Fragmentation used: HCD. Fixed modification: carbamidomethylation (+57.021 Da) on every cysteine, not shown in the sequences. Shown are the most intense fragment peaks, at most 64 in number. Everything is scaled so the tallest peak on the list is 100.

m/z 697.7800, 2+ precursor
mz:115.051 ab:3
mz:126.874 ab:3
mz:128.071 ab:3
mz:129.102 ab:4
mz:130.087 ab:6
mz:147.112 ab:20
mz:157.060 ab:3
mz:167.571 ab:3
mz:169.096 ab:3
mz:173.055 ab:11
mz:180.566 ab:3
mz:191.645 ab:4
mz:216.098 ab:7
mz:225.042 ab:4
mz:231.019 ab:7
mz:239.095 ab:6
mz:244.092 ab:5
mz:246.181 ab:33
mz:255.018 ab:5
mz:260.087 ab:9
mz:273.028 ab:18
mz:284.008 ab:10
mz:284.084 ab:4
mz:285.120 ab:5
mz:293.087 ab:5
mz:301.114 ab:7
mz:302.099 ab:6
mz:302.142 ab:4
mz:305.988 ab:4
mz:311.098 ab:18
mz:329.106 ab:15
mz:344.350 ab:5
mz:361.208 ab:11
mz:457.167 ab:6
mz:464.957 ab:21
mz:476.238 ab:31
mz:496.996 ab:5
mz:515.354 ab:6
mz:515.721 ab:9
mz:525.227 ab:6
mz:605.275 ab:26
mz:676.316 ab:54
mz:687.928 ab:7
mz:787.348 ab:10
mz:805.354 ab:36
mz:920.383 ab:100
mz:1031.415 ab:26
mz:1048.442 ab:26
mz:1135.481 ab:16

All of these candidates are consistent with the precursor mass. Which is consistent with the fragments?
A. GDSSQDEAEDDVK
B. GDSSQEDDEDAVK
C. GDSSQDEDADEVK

Choice A (GDSSQDEAEDDVK). Matched b and y ions stand at 12 for A, 8 for B and 9 for C.

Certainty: 99%
Peaks accounted for: 920.383 [y8] | 676.316 [y6] | 805.354 [y7] | 246.181 [y2] | 476.238 [y4] | 1031.415 [y9-NH3] | 605.275 [y5] | 1048.442 [y9] | 147.112 [y1] | 1135.481 [y10] | 329.106 [b4-H2O] | 361.208 [y3] | 173.055 [b2] | 787.348 [y7-H2O] | 515.721 [y9-H2O++] | 260.087 [b3] | 216.098 [internal-SQ] | 130.087 [y1-NH3] | 457.167 [b5-H2O] | 244.092 [internal-QD] | 129.102 [y1-H2O]